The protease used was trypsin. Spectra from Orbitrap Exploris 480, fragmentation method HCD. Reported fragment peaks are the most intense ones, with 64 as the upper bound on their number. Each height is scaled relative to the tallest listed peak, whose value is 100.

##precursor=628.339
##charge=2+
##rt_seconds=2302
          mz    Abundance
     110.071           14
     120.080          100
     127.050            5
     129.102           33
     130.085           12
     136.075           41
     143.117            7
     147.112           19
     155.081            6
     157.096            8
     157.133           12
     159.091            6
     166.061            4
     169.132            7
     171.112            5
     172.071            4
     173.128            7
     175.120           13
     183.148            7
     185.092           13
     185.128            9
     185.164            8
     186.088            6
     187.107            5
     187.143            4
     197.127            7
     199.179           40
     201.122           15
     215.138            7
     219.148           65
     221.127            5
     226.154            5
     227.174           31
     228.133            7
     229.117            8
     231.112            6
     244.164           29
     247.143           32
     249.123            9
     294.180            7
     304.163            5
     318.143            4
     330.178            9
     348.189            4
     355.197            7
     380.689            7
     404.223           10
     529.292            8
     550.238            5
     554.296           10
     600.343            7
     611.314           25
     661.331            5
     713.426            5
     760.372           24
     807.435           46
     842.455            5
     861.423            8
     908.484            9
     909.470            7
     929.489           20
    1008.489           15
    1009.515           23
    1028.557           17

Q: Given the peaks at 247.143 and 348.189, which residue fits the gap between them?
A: Between the peaks lies a gap of 101.046, matching threonine (T), for which the residue mass is 101.048.

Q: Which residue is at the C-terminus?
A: K = lysine.

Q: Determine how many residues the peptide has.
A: Number of residues: 11.

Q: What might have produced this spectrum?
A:
* VFTTPVGPYFK (very high)

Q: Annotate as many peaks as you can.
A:
| m/z | ion |
|---|---|
| 120.080 | imm. F |
| 219.148 | a2+ |
| 807.435 | y7+ |
| 136.075 | imm. Y |
| 129.102 | y1-H2O+ |
| 247.143 | b2+ |
| 611.314 | y5+ |
| 147.112 | y1+ |
| 130.085 | y1-NH3+ |
| 554.296 | y4+ |
| 404.223 | y7++ |
| 908.484 | y8+ |
| 330.178 | b3-H2O+ |
| 249.123 | internal FT |
| 157.096 | internal VG |
| 169.132 | internal PV-CO |
| 355.197 | internal TPVG |
| 197.127 | internal PV |
| 294.180 | y2+ |
| 155.081 | internal GP |
| 231.112 | internal FT-H2O |
| 221.127 | internal FT-CO |
| 661.331 | internal PVGPYF |
| 318.143 | internal GPY |
| 348.189 | b3+ |
Looks chimeric with: LLVSELAGVEPK/2 at m/z 627.87, with b2+ 227.174, y2+ 244.164, y5+ 529.292, y8+ 842.455, y9+ 929.489, y10+ 1028.557